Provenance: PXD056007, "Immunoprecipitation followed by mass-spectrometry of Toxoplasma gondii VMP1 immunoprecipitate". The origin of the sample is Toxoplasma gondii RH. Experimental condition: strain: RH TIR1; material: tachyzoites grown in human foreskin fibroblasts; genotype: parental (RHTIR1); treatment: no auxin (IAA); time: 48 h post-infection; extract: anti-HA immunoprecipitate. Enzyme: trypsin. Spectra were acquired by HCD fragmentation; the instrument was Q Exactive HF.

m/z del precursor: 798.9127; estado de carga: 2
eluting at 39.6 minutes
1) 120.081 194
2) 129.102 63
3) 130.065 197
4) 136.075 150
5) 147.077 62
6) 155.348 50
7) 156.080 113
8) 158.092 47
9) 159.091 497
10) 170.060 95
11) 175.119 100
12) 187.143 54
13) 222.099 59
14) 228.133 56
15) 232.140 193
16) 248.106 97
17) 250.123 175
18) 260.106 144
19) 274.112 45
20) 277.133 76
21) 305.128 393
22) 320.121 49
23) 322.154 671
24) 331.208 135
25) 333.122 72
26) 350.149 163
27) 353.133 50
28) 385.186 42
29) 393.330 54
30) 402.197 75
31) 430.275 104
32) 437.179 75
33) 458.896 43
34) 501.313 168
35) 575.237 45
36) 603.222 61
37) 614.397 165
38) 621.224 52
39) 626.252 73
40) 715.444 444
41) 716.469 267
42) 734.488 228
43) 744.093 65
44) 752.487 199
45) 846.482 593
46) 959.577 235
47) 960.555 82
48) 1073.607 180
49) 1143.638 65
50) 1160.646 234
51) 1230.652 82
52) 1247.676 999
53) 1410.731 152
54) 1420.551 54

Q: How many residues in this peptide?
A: Its length is 14 residues.

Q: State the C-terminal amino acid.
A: That is arginine (R).

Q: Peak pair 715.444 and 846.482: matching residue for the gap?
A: The distance between the peaks is 131.038, which fits the residue mass of methionine (M), 131.040.

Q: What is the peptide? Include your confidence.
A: WYSSNLMTLAVVGR
How sure: 0.99

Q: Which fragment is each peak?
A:
immonium Y	136.075
y1-NH3	158.092
immonium W	159.091
y1	175.119
internal-NL	228.133
y2	232.140
a2	322.154
y3	331.208
b2	350.149
internal-SSNL	402.197
y4	430.275
b3	437.179
y5	501.313
y6	614.397
b5-NH3	621.224
y7	715.444
y8	846.482
y9	959.577
y10	1073.607
y11	1160.646
y12-NH3	1230.652
y12	1247.676
y13	1410.731

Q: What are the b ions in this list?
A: b2 and b3.